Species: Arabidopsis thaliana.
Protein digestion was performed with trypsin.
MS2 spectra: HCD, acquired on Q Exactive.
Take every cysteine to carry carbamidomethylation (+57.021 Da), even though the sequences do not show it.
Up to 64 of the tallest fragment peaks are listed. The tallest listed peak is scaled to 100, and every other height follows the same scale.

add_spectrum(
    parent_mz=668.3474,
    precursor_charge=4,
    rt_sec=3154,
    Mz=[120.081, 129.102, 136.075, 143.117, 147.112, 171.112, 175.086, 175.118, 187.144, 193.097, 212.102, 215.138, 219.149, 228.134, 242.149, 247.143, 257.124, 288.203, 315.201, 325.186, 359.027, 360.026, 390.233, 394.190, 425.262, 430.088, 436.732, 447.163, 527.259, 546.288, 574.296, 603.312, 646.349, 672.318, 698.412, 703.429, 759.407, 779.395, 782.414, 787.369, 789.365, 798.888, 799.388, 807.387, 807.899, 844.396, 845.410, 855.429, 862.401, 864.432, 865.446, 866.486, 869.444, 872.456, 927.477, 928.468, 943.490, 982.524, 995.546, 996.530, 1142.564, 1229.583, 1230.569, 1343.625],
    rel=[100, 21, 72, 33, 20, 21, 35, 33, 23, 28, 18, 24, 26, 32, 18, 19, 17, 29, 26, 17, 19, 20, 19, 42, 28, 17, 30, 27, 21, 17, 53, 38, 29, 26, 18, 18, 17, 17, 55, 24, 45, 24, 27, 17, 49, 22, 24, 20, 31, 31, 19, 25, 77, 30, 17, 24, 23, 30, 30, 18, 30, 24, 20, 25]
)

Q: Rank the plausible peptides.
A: VFQQALQGAIGTLNSCLSN(+0.98)ELHLR (0.95)

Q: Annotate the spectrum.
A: imm. F 120.08, y7 869.44, y6 782.41, b5 574.30, y14 2+ 807.90, int(IG-CO) 143.12, y1 175.12, int(LN) 228.13, y15 2+ 864.43, b8 872.46, y8 982.52, y9 1142.56, y2 288.20, y3 425.26, y14-NH3 2+ 799.39, y11 2+ 672.32, a2 219.15, y11 1343.63, int(TL) 215.14, y10 1229.58, y14-H2O 2+ 798.89, y17 2+ 928.47, int(TL-CO) 187.14, b9 943.49, int(IG) 171.11, b8-NH3 855.43, b2 247.14, int(LQ) 242.15, y13 2+ 779.40, int(QQ) 257.12

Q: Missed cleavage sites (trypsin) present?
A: None.

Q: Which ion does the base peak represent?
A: The signal at m/z 120.081 is annotated imm. F: the immonium ion of phenylalanine.

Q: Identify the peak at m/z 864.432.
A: Identity of m/z 864.432: y15 2+ - the last 15 residues (IGTLNSCLSNELHLR), charge 2+.

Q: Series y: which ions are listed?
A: y1, y2, y3, y6, y7, y8, y9, y10, y11, y13, y14, y15 and y17.